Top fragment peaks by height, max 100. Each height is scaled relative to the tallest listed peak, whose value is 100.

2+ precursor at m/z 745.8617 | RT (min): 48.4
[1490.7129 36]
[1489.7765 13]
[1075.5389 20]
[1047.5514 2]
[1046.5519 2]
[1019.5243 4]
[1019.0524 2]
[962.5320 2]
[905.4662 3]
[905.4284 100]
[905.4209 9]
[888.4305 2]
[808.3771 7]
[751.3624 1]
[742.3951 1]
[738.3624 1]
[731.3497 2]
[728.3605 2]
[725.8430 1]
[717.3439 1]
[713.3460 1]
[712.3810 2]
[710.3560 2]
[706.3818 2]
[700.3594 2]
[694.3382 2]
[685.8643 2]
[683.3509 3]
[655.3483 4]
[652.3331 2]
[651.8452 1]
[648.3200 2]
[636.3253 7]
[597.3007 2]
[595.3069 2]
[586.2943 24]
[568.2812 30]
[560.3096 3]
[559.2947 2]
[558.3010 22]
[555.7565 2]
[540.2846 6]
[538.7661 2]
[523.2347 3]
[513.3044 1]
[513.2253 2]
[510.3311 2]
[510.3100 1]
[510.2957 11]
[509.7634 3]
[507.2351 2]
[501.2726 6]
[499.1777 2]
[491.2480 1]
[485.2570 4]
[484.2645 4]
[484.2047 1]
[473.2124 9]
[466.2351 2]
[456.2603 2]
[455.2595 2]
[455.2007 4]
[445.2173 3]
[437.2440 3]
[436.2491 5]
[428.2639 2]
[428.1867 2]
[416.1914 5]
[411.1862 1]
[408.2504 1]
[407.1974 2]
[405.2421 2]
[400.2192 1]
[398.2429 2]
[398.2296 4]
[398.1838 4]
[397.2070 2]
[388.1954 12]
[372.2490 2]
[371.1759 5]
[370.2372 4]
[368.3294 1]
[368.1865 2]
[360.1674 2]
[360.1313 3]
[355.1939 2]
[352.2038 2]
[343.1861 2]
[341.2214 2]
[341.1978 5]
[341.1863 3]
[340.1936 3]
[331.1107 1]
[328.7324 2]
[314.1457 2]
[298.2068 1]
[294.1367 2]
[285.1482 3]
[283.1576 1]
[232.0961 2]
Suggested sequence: GMGGLGLPGDLSSSSR [secure, 98%]
Mods: none
Molecular formula: C60H103N19O23S
Theoretical neutral mass: 1489.7195 Da
Precursor mass error: -7.1 ppm
Share of listed intensity explained: 56%
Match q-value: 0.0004
Neutral mass: 1489.709 Da
Residues whose order the peaks leave open: G3-L5, L11-R16
Ion assignments:
636.3253 → y6
751.3624 → y7
808.3771 → y8
905.4284 → y9
509.7634 → y10^2+
1075.5389 → y11
651.8452 → y14^2+
717.3439 → y15^2+
416.1914 → b5
473.2124 → b6
586.2943 → b7
683.3509 → b8
398.1838 → b5-H2O
455.2007 → b6-H2O
568.2812 → b7-H2O
445.2173 → a6
558.3010 → a7
1490.7129 → precursor

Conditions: Proteins were proteolysed with trypsin.